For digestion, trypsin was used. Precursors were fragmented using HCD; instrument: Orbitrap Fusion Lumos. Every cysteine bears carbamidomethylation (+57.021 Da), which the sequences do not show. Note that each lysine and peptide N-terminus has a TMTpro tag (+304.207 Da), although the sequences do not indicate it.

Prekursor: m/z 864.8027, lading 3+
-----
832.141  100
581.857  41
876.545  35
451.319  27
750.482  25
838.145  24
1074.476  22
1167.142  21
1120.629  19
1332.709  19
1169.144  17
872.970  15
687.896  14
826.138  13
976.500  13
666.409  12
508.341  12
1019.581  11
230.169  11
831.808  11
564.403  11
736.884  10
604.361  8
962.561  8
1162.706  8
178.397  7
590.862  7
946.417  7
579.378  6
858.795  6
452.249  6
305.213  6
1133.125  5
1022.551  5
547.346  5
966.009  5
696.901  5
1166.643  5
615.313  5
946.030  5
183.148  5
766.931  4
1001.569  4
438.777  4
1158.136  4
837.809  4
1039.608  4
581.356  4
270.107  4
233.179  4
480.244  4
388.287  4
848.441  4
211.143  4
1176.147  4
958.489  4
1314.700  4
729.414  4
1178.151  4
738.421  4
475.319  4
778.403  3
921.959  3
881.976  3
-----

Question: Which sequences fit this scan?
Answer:
#1 GLEGKS(ph)PDTGPDWLK - very strong

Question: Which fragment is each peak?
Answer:
| m/z | ion |
|---|---|
| 832.14 | precursor-H3PO4+++ |
| 581.86 | b6-H3PO4++ |
| 451.32 | y1 |
| 750.48 | y3 |
| 1120.63 | y7 |
| 1332.71 | y9 |
| 872.97 | b12-H3PO4++ |
| 687.90 | b8-H3PO4++ |
| 1019.58 | y6 |
| 564.40 | y2 |
| 736.88 | b8++ |
| 604.36 | b3 |
| 962.56 | y5 |
| 1162.71 | b6-H3PO4 |
| 858.80 | precursor-H2O+++ |
| 305.21 | intact tag |
| 1022.55 | b14-H3PO4++ |
| 547.35 | b5++ |
| 966.01 | b13-H3PO4++ |
| 946.03 | y12-H3PO4++ |
| 766.93 | b10-H3PO4++ |
| 1001.57 | y6-H2O |
| 270.11 | internal GPD |
| 1314.70 | y9-H2O |
| 738.42 | b9-H3PO4++ |
| 475.32 | b2 |
| 778.40 | b9-H2O++ |
| 921.96 | b12++ |

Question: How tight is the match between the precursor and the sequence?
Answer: The error is +1.7 ppm relative to the theoretical m/z of 864.8012.

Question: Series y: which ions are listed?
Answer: y1, y2, y3, y5, y6, y7 and y9.